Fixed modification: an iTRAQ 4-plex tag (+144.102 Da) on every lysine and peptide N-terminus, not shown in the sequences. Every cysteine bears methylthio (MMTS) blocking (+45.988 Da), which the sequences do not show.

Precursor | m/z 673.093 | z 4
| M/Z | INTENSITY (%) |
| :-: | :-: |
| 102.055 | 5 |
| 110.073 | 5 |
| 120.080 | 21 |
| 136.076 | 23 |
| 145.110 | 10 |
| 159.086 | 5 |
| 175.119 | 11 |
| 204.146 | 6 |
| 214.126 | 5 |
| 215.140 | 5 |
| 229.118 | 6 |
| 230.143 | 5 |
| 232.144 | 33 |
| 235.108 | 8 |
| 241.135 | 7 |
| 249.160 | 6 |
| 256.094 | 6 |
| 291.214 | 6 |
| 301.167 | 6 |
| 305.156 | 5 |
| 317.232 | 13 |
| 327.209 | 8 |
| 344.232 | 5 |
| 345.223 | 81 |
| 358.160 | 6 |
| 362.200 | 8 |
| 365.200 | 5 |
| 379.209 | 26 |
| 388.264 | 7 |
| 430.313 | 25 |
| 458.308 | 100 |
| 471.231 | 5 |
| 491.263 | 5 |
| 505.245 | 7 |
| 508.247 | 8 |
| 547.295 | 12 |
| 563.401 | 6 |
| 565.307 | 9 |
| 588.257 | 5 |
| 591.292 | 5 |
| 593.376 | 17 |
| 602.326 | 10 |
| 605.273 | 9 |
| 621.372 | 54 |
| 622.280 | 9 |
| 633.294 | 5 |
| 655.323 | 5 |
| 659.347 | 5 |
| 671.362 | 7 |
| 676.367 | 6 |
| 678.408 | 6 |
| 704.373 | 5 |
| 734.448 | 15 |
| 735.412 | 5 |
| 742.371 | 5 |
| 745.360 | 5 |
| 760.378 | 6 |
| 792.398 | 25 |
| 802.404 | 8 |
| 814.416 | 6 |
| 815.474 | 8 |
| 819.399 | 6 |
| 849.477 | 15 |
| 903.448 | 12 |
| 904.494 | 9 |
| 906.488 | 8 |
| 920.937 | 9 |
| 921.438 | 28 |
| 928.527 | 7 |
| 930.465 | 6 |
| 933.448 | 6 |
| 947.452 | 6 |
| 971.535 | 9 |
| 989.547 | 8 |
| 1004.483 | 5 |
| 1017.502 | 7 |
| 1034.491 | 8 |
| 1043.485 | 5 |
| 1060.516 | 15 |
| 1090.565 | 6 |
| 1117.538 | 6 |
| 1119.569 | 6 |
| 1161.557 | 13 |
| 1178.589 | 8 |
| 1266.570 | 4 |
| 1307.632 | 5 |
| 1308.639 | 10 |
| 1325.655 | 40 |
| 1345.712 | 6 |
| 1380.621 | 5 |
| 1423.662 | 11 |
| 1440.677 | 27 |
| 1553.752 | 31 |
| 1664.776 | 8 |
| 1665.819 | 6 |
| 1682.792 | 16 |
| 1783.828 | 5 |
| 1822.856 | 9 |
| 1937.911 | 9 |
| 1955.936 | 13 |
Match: SLIYLDGTELDFTREGLNEGFR [0.99]
Theoretical neutral mass: 2688.3517 Da | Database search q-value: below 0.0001 | Source protein: Iron-binding protein IscA (iscA, A0A179BIY2) | Residues: 68-89 | Species: Acidithiobacillus ferrooxidans | Stretches of unproven order: T13-R14, G16-L17, G20-F21
Fragment annotation: y1+ = 175.119, y3+ = 379.209, y4+ = 508.247, y5+ = 622.280, y7+ = 792.398, y8+ = 921.438, y10+ = 1178.589, y11+ = 1325.655, y12+ = 1440.677, y13+ = 1553.752, y14+ = 1682.792, y15+ = 1783.828, y16++ = 920.937, y17+ = 1955.936, b1+ = 232.144, b2+ = 345.223, b3+ = 458.308, b4+ = 621.372, b5+ = 734.448, b6+ = 849.477, b7+ = 906.488, y2-NH3+ = 305.156, y5-NH3+ = 605.273, y8-H2O+ = 903.448, y9-NH3+ = 1060.516, y10-NH3+ = 1161.557, y11-H2O+ = 1307.632, y11-NH3+ = 1308.639, y12-NH3+ = 1423.662, y14-H2O+ = 1664.776, y16-H2O+ = 1822.856, y17-H2O+ = 1937.911, b2-H2O+ = 327.209, b8-H2O+ = 989.547, a1+ = 204.146, a2+ = 317.232, a3+ = 430.313, a4+ = 593.376, int. LD = 229.118, int. ELD = 358.160, immonium E = 102.055, immonium F = 120.080, immonium Y = 136.076, intact tag = 145.110

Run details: Source species: Acidithiobacillus ferrooxidans ATCC 53993. The sample: strain: ATCC 53993; material: cells; itraq mix: control (114), adapted to 100 mM CdSO4 (115), 60 min shock in 75 mM CdSO4 (116). Protease: trypsin. Mass spectrometer used: TripleTOF 5600.